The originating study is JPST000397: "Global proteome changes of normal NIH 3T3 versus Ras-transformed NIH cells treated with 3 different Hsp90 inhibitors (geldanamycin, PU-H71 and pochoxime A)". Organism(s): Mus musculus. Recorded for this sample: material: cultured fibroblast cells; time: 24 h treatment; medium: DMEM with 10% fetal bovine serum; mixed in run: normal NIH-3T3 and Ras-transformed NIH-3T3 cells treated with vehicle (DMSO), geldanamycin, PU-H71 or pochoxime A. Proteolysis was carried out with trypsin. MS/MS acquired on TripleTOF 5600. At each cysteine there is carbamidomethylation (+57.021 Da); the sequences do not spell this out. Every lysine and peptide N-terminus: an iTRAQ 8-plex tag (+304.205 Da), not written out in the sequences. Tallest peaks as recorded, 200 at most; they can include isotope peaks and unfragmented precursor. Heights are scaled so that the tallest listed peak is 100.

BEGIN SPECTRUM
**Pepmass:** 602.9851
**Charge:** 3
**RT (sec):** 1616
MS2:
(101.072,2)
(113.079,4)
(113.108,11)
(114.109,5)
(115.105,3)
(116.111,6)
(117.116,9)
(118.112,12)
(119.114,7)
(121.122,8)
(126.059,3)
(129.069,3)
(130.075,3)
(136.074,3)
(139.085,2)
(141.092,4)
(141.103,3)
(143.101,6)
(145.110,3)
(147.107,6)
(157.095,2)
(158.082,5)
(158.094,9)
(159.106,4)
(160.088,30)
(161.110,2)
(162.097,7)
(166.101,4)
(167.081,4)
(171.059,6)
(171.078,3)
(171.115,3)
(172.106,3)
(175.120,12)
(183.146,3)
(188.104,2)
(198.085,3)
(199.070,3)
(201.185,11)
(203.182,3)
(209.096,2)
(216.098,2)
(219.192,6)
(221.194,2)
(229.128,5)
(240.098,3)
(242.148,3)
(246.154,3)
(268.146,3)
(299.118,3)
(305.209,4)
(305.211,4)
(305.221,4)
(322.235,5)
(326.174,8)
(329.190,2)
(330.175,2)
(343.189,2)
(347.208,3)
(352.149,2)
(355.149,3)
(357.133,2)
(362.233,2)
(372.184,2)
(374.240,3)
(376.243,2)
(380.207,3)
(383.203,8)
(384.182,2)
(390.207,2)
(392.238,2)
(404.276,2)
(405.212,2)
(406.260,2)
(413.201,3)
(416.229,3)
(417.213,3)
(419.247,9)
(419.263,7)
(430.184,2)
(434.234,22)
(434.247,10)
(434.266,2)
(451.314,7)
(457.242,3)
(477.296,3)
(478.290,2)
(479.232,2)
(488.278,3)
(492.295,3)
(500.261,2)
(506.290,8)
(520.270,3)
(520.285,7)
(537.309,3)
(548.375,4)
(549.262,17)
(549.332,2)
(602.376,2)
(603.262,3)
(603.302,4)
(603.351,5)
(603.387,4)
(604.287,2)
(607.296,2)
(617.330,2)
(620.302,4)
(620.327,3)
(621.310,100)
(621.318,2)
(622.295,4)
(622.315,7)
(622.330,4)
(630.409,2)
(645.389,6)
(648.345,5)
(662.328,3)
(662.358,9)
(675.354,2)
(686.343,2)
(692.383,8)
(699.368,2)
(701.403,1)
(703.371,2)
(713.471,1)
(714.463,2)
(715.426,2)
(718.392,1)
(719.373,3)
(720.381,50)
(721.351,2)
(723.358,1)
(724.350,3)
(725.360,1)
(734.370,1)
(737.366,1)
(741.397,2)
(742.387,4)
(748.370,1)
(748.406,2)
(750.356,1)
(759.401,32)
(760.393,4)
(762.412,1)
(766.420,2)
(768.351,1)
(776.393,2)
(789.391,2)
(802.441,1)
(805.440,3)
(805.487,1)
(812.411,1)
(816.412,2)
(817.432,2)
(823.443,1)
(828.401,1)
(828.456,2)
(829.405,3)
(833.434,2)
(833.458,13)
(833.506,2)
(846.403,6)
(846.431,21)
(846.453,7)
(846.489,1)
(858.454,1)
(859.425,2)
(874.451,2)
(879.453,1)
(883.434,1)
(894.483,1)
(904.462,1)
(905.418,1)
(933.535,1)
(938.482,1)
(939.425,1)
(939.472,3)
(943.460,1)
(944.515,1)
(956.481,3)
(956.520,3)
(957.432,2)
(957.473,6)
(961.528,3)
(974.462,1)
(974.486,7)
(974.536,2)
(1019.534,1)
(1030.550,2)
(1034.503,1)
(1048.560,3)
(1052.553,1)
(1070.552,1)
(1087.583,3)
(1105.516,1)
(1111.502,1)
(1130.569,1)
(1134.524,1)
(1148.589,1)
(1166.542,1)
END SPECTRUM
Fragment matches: y1 175.120; y2 246.154; y3 347.208; y4 434.234; y5 549.262; y6 662.358; y7 759.401; y7++ 380.207; y8 846.431; y9 974.486; y10 1087.583; b1 419.263; b2 506.290; b3 621.310; b4 720.381; b5 833.458; b6 961.528; b7 1048.560; y1-NH3 158.094; y2-NH3 229.128; y3-H2O 329.190; y3-NH3 330.175; y4-H2O 416.229; y4-NH3 417.213; y7-H2O 741.397; y7-NH3 742.387; y8-NH3 829.405; y9-H2O 956.481; y9-NH3 957.473; y9-NH3++ 479.232; y10-NH3 1070.552; y13-NH3++ 686.343; b2-H2O 488.278; b4-NH3 703.371; b6-NH3 944.515; b7-H2O 1030.550; a2 478.290; a6 933.535; int(QS-CO) 188.104; int(QS) 216.098; int(PLD) 326.174; int(SPLD) 413.201; Imm-Q 101.072; cleaved tag 305.211; tag reporter 113.108; tag reporter 114.109; tag reporter 115.105; tag reporter 116.111; tag reporter 117.116; tag reporter 118.112; tag reporter 119.114; tag reporter 121.122; b3 isotope 622.315
Putative peptide: NSDVLQSPLDSTAR - 99%
PTMs: only the fixed ones | Elemental formula: C68[13C]7H127N22[15N]O28 | Calculated monoisotopic mass: 1805.9426 Da | Explained intensity: 51% | From protein: Procollagen galactosyltransferase 1 (Colgalt1, Q8K297) | Position in protein: 601-614